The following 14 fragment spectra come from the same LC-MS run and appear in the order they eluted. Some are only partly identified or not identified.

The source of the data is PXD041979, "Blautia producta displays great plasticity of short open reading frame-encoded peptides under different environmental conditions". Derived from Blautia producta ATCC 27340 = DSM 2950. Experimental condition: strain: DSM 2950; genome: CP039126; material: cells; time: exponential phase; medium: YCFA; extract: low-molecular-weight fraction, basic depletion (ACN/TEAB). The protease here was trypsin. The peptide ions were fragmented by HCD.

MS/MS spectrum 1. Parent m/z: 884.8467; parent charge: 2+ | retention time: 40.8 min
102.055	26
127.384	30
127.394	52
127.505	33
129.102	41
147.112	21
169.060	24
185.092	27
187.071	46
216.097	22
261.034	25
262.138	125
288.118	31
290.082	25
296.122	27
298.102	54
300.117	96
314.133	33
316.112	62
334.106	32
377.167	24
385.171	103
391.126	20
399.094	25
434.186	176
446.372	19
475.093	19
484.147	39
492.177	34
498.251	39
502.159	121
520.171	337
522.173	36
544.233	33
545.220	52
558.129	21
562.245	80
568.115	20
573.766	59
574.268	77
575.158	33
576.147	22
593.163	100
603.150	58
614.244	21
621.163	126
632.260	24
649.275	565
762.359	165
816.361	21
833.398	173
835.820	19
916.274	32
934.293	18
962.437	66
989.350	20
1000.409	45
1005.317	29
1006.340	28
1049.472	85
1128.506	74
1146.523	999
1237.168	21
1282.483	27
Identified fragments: y11 at 1146.52 | y6 at 649.28 | b5 at 520.17 | y4 at 434.19 | y8 at 833.40 | y7 at 762.36 | y2 at 262.14 | b5-H2O at 502.16 | PSEA internal at 385.17 | y10 at 1049.47 | y5 at 562.25 | y11(2+)+i at 574.27 | y11-H2O at 1128.51 | y9 at 962.44 | EGE internal at 316.11 | y11(2+) at 573.77 | EGE-H2O internal at 298.10 | y5-NH3 at 545.22 | EG internal at 187.07 | y1-H2O at 129.10 | PSEAI internal at 498.25 | a5 at 492.18 | PSE internal at 314.13 | y5-H2O at 544.23 | b3 at 334.11 | SEA internal at 288.12 | PSE-H2O internal at 296.12 | PS internal at 185.09 | imm. E at 102.06 | CEG internal at 290.08 | y3 at 377.17 | EG-H2O internal at 169.06 | SQ internal at 216.10 | y1 at 147.11 | b4 at 391.13
Best match: TCEGECPSEAISQGDDK, probability 0.90

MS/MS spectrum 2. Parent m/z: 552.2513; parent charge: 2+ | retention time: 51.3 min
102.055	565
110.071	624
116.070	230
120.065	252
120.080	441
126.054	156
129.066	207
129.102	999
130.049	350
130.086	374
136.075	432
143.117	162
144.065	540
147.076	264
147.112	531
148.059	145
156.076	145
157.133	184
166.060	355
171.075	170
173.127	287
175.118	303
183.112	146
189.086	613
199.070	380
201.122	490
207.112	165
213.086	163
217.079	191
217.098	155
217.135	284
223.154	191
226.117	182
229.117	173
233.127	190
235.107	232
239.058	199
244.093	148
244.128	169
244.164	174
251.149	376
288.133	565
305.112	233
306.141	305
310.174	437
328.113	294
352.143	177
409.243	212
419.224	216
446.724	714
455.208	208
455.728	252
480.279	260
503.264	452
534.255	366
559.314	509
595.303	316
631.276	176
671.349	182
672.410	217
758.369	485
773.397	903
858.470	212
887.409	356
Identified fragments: y1-H2O at 129.10 | a2 at 189.09 | imm. E at 102.06 | y1 at 147.11 | y6 at 758.37 | y2 at 310.17 | imm. Y at 136.08 | b2-H2O at 199.07 | y1-NH3 at 130.09 | y7 at 887.41 | y5 at 595.30 | b3-H2O at 328.11 | y4 at 480.28 | y3 at 409.24 | b2 at 217.08
Best match: DTEYDAVYK, probability 0.99
Intensity explained: 32%
Order not shown by the fragments: D1-T2

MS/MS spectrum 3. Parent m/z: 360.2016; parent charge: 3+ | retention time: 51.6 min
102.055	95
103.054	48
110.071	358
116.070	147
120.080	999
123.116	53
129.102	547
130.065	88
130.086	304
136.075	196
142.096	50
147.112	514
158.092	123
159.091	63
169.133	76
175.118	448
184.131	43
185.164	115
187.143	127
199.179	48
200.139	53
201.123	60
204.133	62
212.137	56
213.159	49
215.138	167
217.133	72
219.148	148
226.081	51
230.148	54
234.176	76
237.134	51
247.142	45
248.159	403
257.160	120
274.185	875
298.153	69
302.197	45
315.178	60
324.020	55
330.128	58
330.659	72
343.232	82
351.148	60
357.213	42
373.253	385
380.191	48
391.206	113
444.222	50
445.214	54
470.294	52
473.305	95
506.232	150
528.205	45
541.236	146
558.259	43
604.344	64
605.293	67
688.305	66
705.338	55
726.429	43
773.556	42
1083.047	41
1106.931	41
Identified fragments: imm. F at 120.08 | y2 at 274.19 | y1 at 175.12 | y3 at 373.25 | b4-NH3 at 541.24 | b2(2+) at 158.09 | y2-NH3 at 257.16 | imm. E at 102.06 | b2-NH3 at 298.15 | b5-NH3 at 688.31 | imm. W at 159.09 | b2 at 315.18 | b5 at 705.34 | b3 at 444.22 | b4 at 558.26
Best match: KWENFVVR with an M+1 precursor, probability 0.99
Intensity explained: 40%
Order not shown by the fragments: K1-W2

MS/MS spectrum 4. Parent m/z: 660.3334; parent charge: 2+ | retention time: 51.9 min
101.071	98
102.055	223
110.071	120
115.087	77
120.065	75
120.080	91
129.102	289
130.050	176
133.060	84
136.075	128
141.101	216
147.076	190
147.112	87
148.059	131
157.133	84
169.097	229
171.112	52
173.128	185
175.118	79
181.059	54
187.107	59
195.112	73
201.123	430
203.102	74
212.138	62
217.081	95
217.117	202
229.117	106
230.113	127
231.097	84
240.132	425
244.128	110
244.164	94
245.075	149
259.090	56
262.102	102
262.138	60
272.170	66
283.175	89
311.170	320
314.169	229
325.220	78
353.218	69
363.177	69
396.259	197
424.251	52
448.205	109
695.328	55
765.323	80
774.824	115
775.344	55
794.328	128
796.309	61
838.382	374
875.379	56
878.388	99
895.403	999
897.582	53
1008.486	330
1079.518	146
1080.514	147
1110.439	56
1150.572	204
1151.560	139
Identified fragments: y8 at 895.40 | b3 at 240.13 | y7 at 838.38 | y9 at 1008.49 | b4 at 311.17 | b2 at 169.10 | a2 at 141.10 | y11 at 1150.57 | a5 at 396.26 | y10+i at 1080.51 | y10 at 1079.52 | imm. Y at 136.08 | y8(2+) at 448.21 | y8-NH3 at 878.39 | imm. Q at 101.07 | a4 at 283.18 | y1 at 175.12 | PAAI internal at 353.22 | y3 at 363.18 | a3 at 212.14 | b5 at 424.25 | IG internal at 171.11
Best match: APAAIGPYSQGMR with an M+1 precursor, probability 0.99
Intensity explained: 48%
Order not shown by the fragments: A1-P2, P7-Q10, G11-M12

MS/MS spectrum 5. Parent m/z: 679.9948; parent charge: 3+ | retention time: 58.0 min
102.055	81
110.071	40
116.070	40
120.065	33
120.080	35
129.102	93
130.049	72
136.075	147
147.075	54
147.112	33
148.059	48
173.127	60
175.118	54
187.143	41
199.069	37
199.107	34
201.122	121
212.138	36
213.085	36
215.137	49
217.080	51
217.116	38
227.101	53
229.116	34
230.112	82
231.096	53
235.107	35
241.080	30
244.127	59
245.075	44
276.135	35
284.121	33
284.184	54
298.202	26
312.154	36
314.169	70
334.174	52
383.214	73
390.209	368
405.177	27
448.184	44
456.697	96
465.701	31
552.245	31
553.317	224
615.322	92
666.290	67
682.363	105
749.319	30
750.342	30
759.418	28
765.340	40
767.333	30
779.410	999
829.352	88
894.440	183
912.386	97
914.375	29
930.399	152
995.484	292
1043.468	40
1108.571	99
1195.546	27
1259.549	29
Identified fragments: y7 at 779.41 | y7(2+) at 390.21 | y9 at 995.48 | y5 at 553.32 | y8 at 894.44 | b7 at 930.40 | imm. Y at 136.08 | y6 at 682.36 | y10 at 1108.57 | b7-H2O at 912.39 | b7-H2O(2+) at 456.70 | b6 at 829.35 | imm. E at 102.06 | y3 at 383.21 | b5 at 666.29 | y1 at 175.12 | PE internal at 227.10 | TD internal at 217.08 | TI internal at 215.14 | TI-CO internal at 187.14 | b8 at 1043.47 | imm. H at 110.07 | TD-H2O internal at 199.07 | b2-CH4SO at 212.14 | DP internal at 213.09 | imm. F at 120.08 | b2 at 276.14 | PE-CO internal at 199.11 | PEG internal at 284.12 | b7(2+) at 465.70 | b4 at 552.25 | b10 at 1259.55 | b3 at 405.18
Best match: M(ox)KEFNYTITDPEGIHAR, probability 0.99
Intensity explained: 71%
Order not shown by the fragments: M1-K2, G13-I14, H15-A16

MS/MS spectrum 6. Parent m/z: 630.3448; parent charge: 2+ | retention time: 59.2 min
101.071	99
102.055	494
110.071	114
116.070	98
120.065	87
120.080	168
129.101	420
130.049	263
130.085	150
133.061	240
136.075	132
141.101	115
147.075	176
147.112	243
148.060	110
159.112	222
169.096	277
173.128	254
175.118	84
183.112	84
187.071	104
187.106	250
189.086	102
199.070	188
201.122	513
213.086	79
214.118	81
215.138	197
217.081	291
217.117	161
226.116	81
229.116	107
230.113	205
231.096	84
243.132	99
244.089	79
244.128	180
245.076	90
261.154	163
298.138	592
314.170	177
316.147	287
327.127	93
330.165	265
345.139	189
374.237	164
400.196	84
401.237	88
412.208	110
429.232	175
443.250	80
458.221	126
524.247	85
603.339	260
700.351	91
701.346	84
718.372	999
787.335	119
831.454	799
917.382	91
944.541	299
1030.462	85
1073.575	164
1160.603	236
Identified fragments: y6 at 718.37 | y7 at 831.45 | b3-H2O at 298.14 | LN(deam)-CO internal at 201.12 | imm. E at 102.06 | y1-H2O at 129.10 | y8 at 944.54 | SE internal at 217.08 | b3 at 316.15 | b2-H2O at 169.10 | SEL internal at 330.17 | y5 at 603.34 | b2 at 187.11 | y1 at 147.11 | y10 at 1160.60 | a2 at 159.11 | TQ internal at 230.11 | EL-CO internal at 215.14 | N(deam)TQ internal at 345.14 | SE-H2O internal at 199.07 | y2-NH3 at 244.13 | b4 at 429.23 | y9 at 1073.58 | y3 at 374.24 | y2 at 261.15 | y1-NH3 at 130.09 | LN(deam)TQ internal at 458.22 | LN(deam) internal at 229.12 | SE-CO internal at 189.09 | imm. Q at 101.07 | EL internal at 243.13 | N(deam)TQ-H2O internal at 327.13 | y6-H2O at 700.35 | a4 at 401.24 | y6-NH3 at 701.35 | SELL internal at 443.25
Best match: VSELLN(deam)TQINK, probability 0.90 or VSELLNTQ(deam)INK, probability 0.05
Positional isomers that this scan does not fully resolve.
Intensity explained: 73%
Order not shown by the fragments: T7-Q8

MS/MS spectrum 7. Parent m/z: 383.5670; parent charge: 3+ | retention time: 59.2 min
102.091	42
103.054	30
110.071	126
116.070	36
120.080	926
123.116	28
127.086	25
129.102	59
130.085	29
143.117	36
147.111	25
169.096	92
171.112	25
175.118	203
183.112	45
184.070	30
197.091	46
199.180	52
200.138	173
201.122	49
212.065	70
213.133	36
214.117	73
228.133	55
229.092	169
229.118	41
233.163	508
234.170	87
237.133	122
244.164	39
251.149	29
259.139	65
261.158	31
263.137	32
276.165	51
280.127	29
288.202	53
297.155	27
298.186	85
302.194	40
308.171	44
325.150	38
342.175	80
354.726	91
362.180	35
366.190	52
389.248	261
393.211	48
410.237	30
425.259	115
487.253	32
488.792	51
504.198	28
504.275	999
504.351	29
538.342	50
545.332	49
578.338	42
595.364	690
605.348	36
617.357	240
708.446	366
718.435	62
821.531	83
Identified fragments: y5 at 595.36 | y6 at 708.45 | y1 at 175.12 | imm. H at 110.07 | y3 at 425.26 | y6(2+) at 354.73 | y5(2+) at 298.19 | y7 at 821.53 | NNL internal at 342.18 | b2 at 214.12 | y2 at 288.20 | y4 at 538.34 | b2-NH3 at 197.09 | GLH internal at 308.17 | y5-NH3 at 578.34 | y3(2+) at 213.13
Best match: VNNLIGLHLR, probability 0.99
Intensity explained: 30%
Order not shown by the fragments: V1-N2

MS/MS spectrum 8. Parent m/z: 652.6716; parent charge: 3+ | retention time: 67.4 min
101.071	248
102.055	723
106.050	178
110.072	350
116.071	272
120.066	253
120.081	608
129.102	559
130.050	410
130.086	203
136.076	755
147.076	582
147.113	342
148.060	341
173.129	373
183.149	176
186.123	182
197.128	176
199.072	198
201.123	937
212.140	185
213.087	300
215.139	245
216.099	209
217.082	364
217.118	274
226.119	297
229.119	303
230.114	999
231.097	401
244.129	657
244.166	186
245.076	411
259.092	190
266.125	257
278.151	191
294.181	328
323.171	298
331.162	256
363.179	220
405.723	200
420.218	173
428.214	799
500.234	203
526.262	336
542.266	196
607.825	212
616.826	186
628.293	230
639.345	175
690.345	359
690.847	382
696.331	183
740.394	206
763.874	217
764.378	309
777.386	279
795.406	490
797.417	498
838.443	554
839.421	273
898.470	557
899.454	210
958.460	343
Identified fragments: imm. Y at 136.08 | y8 at 898.47 | y7 at 797.42 | b8 at 795.41 | imm. H at 110.07 | b9 at 958.46 | y4 at 526.26 | b8-H2O at 777.39 | HAG internal at 266.13 | b2 at 215.14 | y6 at 740.39 | b7 at 696.33 | b2-H2O at 197.13 | y5 at 639.35
Best match: TLHAGDTVYVTGTIYTSR with an M+1 precursor, probability 0.99
Intensity explained: 22%
Order not shown by the fragments: T1-L2, H3-T7, Y15-R18

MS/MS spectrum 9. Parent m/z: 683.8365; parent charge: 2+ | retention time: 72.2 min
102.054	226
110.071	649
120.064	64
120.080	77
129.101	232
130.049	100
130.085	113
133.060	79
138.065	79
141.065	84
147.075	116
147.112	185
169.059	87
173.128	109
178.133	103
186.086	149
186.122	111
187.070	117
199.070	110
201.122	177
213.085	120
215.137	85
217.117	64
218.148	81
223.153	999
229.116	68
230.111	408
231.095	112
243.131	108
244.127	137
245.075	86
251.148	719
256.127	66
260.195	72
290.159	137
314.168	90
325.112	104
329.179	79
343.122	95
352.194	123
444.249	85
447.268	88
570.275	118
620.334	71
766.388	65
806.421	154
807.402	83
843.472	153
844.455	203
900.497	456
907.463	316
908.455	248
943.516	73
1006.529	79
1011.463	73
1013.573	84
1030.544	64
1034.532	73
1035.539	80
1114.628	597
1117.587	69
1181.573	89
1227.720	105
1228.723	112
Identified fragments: y7 at 907.46 | y1-H2O at 129.10 | y1 at 147.11 | y6 at 806.42 | b2 at 187.07 | y1-NH3 at 130.09 | b4-H2O at 343.12 | b2-H2O at 169.06 | y8 at 1006.53 | y2 at 260.20 | y5 at 620.33
Best match: AN(deam)SSVTWNM(ox)VLK, probability 0.40

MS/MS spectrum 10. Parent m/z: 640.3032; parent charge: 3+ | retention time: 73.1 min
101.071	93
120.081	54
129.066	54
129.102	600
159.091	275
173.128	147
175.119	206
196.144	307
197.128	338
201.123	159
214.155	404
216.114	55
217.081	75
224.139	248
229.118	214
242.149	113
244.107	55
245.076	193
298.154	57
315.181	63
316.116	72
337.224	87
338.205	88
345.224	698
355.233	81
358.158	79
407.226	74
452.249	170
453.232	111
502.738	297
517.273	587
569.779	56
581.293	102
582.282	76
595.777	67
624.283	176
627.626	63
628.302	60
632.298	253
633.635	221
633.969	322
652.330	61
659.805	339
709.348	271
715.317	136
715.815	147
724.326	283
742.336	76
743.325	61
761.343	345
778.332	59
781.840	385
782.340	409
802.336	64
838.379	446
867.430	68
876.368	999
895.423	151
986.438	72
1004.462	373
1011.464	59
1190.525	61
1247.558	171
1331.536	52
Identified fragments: y8 at 876.37 | y3 at 345.22 | y5 at 517.27 | y15(2+) at 838.38 | y14(2+)+i at 782.34 | a2 at 214.16 | y14(2+) at 781.84 | y9 at 1004.46 | y7 at 761.34 | y12(2+) at 659.81 | prec-NH3(3+) at 633.97 | y9(2+) at 502.74 | y13(2+) at 724.33 | imm. W at 159.09 | b7-H2O at 709.35 | y6 at 632.30 | b2-H2O at 224.14 | prec-H2O(3+) at 633.64 | LD internal at 229.12 | y1 at 175.12 | DE internal at 245.08 | y11(2+) at 624.28 | y11 at 1247.56 | b4-H2O at 452.25 | LD-CO internal at 201.12 | b8-H2O at 895.42 | y13-NH3(2+) at 715.82 | y13-H2O(2+) at 715.32 | b2 at 242.15 | b4-NH3 at 453.23 | b5-H2O at 581.29 | a1 at 101.07 | b3-NH3 at 338.21 | b3-H2O at 337.22 | b3 at 355.23 | LDE internal at 358.16 | b5-NH3 at 582.28 | DE-CO internal at 217.08 | DEA internal at 316.12 | y10(2+) at 595.78 | WK internal at 315.18 | y7-H2O at 743.33 | b6-H2O at 652.33 | b14-NH3(2+) at 778.33 | b10-H2O(2+) at 569.78 | GW internal at 244.11 | GW-CO internal at 216.11 | AG internal at 129.07
Best match: QLLDEAGWKDEDGDGIR with an M+2 precursor, probability 0.99
Intensity explained: 83%
Order not shown by the fragments: Q1-L2, G13-D14, G15-I16

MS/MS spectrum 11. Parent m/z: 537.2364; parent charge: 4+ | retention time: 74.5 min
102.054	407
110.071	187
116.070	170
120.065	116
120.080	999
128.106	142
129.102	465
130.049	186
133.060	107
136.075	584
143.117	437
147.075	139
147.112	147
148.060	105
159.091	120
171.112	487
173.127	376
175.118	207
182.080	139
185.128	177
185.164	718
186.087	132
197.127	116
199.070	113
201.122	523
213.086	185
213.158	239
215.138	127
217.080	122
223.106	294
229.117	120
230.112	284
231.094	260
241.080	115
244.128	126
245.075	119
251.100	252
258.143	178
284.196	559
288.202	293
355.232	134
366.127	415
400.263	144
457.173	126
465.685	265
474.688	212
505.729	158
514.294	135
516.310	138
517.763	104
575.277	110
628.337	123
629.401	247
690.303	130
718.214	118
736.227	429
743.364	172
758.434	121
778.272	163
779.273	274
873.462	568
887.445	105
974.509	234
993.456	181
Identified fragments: imm. F at 120.08 | imm. E at 102.05 | y1 at 175.12 | y6(3+) at 258.14 | y3 at 400.26 | y11(2+) at 690.30 | y9(2+) at 575.28 | y7 at 887.45 | y8(2+) at 517.76
Best match: FLDDEFDDDFDDEKPKR, probability 0.90
Intensity explained: 15%
Order not shown by the fragments: F1-F6, D12-K14, P15-K16

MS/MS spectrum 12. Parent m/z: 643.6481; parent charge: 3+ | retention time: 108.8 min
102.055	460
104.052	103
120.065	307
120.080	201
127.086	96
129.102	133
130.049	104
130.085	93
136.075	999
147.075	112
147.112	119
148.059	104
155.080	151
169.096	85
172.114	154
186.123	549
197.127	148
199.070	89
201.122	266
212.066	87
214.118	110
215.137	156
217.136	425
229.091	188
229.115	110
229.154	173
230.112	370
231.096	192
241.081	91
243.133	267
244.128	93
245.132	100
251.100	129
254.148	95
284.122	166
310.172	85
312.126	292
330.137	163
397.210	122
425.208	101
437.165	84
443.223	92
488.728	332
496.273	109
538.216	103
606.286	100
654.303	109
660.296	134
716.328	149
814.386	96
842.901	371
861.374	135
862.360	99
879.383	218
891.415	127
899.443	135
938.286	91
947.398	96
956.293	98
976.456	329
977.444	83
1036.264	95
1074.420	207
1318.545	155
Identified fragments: imm. Y at 136.08 | imm. E at 102.06 | a2 at 217.14 | y16(2+) at 842.90 | y12 at 1318.55 | y13(2+) at 716.33 | y17(2+) at 899.44 | y1-H2O at 129.10 | b8 at 891.42 | y1 at 147.11 | y2-NH3(2+) at 147.08 | y6 at 654.30 | imm. M at 104.05 | b2 at 245.13 | y15(2+) at 814.39 | GPV internal at 254.15 | y1-NH3 at 130.09 | y2 at 310.17
Best match: MLGPVIEEIAAESEGAYK plus a sodium ion in place of a proton (+21.982 Da), site not determined, probability 0.40

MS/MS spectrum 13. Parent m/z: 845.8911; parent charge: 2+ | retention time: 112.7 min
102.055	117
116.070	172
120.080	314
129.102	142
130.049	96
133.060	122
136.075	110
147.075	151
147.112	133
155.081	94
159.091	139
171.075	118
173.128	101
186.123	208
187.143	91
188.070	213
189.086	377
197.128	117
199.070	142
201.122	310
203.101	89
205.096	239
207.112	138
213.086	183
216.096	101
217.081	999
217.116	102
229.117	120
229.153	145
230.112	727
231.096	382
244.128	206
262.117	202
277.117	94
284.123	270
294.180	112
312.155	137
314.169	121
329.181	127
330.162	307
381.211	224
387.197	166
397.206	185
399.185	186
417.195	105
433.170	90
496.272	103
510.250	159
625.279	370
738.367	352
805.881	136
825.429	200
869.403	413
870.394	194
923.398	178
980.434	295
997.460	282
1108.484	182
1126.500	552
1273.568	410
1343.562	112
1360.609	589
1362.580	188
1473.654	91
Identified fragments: b2 at 217.08 | y11 at 1360.61 | y9 at 1126.50 | y7 at 869.40 | y10 at 1273.57 | a2 at 189.09 | y5 at 625.28 | y6 at 738.37 | imm. F at 120.08 | LS internal at 201.12 | b3 at 330.16 | y8-NH3 at 980.43 | y8 at 997.46 | y3 at 381.21 | b4-H2O at 399.19 | y9-H2O at 1108.48 | y4 at 510.25 | y1-H2O at 129.10 | b2-H2O at 199.07 | b3-H2O at 312.16 | y1 at 147.11 | LD internal at 229.12 | imm. E at 102.06 | y2 at 294.18 | b4 at 417.20 | LS-CO internal at 173.13 | FE internal at 277.12
Best match: SELSFEQMLDESFK with an M+1 precursor, probability 0.99
Intensity explained: 54%
Order not shown by the fragments: S1-E2

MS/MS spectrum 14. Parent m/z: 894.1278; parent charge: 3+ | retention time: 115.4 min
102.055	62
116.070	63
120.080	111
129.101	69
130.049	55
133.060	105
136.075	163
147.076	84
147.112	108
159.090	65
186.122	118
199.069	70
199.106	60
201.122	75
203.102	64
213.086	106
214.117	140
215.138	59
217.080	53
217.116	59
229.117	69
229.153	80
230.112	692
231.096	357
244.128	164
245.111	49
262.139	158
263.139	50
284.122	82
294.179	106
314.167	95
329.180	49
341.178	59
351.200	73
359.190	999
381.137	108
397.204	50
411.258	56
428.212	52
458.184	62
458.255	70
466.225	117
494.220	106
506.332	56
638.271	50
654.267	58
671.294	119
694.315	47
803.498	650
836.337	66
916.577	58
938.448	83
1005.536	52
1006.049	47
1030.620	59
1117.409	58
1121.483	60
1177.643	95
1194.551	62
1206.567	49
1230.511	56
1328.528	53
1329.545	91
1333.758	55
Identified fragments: LASS internal at 359.19 | y7 at 803.50 | imm. Y at 136.08 | b2 at 214.12 | b6 at 671.29 | a2 at 186.12 | imm. F at 120.08 | y1 at 147.11 | y2 at 294.18 | y10 at 1177.64 | b9 at 938.45 | y1-H2O at 129.10 | imm. E at 102.06 | NVDE internal at 458.18 | y9 at 1030.62 | b6-NH3 at 654.27 | y8 at 916.58 | y4 at 506.33 | IPTV internal at 411.26 | y12 at 1333.76 | b4 at 428.21 | GLAS internal at 329.18
Best match: VNVDENPGLASSYGVM(ox)NIPTVLVFK with an M+1 precursor, probability 0.99
Intensity explained: 46%
Order not shown by the fragments: V1-N2, V3-D4, E5-N6, P7-L9, A10-Y13, G14-V15, P19-V21, L22-V23